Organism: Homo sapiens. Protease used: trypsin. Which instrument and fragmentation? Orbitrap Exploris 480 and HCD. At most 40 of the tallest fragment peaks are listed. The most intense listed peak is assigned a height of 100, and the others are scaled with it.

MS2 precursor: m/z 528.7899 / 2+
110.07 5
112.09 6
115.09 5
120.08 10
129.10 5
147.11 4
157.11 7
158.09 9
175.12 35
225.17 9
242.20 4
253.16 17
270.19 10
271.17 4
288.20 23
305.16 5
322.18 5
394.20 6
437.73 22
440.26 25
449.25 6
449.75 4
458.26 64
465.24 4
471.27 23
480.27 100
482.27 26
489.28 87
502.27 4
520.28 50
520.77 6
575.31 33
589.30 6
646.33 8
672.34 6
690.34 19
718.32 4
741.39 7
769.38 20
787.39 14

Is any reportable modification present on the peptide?
Yes. Mods: deamidation on N4.

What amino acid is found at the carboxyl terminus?
It is arginine (R).

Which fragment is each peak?
imm(R-NH3) 112.09
y1-H2O+ 157.11
y1-NH3+ 158.09
y1+ 175.12
a2+ 242.20
b2-NH3+ 253.16
b2+ 270.19
y2-NH3+ 271.17
y2+ 288.20
y7++ 394.20
b4-NH3+ 465.24
b4+ 482.27
p-NH3++ 520.28
y5+ 575.31
y6+ 690.34
b7+ 769.38
y7+ 787.39

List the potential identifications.
1. RLPN[Deamidated]GTELR, 0.99

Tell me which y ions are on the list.
y1, y2, y5, y6 and y7.

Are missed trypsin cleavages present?
1, located after R1.

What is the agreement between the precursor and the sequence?
Theoretical m/z = 528.7935, thus error = -6.7 ppm.

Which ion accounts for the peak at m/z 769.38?
The ion b7+ gives the peak at m/z 769.38; it corresponds to the first 7 residues (RLPNGTE), charge 1+.